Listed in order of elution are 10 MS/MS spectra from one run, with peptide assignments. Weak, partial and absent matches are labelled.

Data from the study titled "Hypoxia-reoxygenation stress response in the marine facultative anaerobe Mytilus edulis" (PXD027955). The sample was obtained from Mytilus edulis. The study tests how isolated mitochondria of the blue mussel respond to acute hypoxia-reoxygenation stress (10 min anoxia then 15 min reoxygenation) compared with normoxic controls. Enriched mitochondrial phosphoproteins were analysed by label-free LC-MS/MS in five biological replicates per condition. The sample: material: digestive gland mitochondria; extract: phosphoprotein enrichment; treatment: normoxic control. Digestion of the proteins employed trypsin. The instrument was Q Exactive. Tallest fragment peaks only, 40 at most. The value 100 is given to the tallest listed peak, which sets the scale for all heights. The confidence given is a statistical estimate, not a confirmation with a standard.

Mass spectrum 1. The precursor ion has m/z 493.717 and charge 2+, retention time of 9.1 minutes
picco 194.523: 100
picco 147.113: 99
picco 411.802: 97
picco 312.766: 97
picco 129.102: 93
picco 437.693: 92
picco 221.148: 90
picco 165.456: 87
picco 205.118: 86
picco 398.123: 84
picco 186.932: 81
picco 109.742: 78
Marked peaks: none made
Sequence: no confident match

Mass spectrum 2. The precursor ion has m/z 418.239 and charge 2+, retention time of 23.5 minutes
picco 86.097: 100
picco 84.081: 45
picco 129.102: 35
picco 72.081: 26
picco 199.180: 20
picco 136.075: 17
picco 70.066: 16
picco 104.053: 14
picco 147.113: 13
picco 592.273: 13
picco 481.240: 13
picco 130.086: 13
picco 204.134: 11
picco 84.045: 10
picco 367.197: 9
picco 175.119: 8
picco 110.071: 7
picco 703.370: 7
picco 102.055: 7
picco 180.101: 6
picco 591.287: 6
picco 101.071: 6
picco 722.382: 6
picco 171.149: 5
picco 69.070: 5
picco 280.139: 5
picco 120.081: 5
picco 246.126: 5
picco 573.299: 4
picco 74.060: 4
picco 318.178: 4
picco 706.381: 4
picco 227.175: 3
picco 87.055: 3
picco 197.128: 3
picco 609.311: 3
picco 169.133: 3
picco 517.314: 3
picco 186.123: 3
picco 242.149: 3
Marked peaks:
- L/I immonium, 86.097
- K-NH3 immonium, 84.081
- y1-H2O, 129.102
- a2, 199.180
- Y immonium, 136.075
- y1, 147.113
- y5-NH3, 592.273
- y4, 481.240
- y1-NH3, 130.086
- y2, 204.134
- Q-NH3 immonium, 84.045
- Q immonium, 101.071
- y6, 722.382
- y3, 318.178
- b2, 227.175
- N immonium, 87.055
- y2-H2O, 186.123
- int(IQ), 242.149
Sequence: IIQYNGK (confidence 98%)

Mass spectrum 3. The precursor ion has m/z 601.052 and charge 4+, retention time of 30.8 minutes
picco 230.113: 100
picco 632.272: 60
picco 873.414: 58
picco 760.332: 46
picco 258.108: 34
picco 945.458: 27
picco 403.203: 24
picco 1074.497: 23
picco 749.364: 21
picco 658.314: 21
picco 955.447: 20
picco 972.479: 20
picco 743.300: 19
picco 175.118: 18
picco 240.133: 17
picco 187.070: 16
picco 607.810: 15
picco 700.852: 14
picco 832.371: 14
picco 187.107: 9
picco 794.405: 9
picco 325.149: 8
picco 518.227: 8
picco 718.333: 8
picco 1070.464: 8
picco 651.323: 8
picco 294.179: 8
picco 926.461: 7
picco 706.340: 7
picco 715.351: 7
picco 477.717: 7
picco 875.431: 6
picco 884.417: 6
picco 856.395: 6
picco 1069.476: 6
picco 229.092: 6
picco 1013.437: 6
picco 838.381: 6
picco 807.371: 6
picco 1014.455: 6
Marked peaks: none made
Sequence: not identified

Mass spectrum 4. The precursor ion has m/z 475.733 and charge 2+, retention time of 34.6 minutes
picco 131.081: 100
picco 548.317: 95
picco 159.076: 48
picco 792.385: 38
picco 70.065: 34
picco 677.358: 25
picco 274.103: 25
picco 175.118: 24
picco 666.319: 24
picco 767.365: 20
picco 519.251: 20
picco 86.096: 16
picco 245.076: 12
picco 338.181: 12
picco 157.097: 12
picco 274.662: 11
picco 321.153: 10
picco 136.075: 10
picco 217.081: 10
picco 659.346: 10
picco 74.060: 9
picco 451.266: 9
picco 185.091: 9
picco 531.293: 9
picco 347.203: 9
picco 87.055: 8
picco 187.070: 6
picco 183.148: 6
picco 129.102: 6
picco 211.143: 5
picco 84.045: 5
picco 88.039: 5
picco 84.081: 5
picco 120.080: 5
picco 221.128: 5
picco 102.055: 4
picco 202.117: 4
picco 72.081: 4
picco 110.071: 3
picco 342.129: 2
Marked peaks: none made
Sequence: no peptide assigned

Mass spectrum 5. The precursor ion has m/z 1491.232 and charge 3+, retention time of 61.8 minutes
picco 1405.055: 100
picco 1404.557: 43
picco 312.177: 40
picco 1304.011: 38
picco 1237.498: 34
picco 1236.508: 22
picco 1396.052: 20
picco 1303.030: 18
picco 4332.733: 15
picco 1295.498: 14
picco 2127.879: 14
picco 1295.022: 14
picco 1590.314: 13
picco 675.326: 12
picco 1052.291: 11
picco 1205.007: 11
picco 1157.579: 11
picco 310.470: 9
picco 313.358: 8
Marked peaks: none made
Sequence: unidentified

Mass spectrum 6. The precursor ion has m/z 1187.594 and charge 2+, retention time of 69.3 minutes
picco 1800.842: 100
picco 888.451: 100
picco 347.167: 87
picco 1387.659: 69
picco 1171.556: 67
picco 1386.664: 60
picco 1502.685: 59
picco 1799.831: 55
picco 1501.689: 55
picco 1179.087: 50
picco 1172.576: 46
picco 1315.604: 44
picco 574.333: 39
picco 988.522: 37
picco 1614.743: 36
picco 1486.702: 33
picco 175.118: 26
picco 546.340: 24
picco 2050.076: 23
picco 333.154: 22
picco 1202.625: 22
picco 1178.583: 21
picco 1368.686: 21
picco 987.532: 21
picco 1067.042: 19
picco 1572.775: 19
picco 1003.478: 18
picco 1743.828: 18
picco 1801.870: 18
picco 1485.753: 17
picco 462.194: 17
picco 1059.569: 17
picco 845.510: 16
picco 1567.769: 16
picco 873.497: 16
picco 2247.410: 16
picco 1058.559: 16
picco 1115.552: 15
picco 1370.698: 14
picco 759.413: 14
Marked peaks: none made
Sequence: unknown

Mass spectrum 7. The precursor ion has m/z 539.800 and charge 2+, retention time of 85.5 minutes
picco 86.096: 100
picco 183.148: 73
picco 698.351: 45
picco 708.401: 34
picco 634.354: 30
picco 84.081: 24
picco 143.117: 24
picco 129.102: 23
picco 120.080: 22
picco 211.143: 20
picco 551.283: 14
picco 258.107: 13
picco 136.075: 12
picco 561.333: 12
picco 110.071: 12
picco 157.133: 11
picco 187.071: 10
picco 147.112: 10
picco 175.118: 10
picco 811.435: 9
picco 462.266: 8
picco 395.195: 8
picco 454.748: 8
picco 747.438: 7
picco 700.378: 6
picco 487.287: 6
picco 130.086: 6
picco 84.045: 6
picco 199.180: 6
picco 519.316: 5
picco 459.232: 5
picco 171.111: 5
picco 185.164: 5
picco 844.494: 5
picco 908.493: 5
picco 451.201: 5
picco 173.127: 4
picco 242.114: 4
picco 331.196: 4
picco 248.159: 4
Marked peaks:
- L/I immonium, 86.096
- y6, 708.401
- F immonium, 120.080
- b3, 258.107
- y5, 561.333
- b2, 187.071
- y1, 175.118
- y4, 462.266
Sequence: ADAIFVISSR (confidence 90%)
Probable second peptide in the scan: GIPIFGVM[Oxidation]TK (2+), giving y1 147.112, b2 171.111, y2 248.159, y3 395.195, y5 551.283, y6 698.351, y7 811.435, y8 908.493

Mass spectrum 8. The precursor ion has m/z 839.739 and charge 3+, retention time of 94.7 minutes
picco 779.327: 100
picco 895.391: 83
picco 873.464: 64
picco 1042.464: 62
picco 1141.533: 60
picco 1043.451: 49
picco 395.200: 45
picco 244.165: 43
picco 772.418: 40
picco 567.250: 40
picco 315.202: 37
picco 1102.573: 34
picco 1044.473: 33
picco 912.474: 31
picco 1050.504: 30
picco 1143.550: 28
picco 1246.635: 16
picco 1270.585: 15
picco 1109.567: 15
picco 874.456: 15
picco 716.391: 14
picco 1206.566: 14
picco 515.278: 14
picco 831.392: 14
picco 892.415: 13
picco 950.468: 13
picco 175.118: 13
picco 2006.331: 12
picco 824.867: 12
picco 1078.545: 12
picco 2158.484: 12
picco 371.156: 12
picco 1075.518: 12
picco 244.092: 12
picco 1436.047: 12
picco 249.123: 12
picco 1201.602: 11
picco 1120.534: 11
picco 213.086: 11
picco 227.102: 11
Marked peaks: none made
Sequence: no reliable match

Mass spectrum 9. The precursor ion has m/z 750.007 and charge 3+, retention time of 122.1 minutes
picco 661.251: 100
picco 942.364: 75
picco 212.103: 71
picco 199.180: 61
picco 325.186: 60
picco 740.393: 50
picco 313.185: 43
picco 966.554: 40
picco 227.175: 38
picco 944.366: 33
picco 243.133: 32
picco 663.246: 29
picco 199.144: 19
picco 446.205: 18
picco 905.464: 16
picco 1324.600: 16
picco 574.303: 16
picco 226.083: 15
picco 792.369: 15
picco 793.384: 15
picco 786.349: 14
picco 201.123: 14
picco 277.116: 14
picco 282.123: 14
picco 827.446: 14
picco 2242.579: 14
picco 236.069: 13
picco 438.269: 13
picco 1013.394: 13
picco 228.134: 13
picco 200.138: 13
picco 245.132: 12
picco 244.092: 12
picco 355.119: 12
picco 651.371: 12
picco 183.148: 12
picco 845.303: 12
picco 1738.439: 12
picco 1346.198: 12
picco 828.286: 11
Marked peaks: none made
Sequence: no peptide assigned

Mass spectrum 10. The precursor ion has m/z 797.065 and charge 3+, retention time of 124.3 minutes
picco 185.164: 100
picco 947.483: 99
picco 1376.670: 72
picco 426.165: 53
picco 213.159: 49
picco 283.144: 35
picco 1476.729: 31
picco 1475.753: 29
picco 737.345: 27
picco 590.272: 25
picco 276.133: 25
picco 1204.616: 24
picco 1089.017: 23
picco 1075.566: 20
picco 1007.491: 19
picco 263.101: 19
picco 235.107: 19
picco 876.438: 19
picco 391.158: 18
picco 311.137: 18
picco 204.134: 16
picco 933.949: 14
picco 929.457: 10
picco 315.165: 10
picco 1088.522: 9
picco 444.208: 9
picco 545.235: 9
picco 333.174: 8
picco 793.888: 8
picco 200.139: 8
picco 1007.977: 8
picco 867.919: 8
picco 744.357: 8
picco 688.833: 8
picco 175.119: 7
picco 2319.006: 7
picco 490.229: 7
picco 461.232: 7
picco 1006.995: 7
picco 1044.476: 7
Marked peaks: none made
Sequence: none found
Several fragments fit a peptide of similar m/z: IVYFDFQVGDEKPLFEQEGK (3+), giving y2 204.134, b2 213.159, y3 333.174, y4 461.232, y6 737.345, y8 947.483, y10 1204.616, y12 1376.670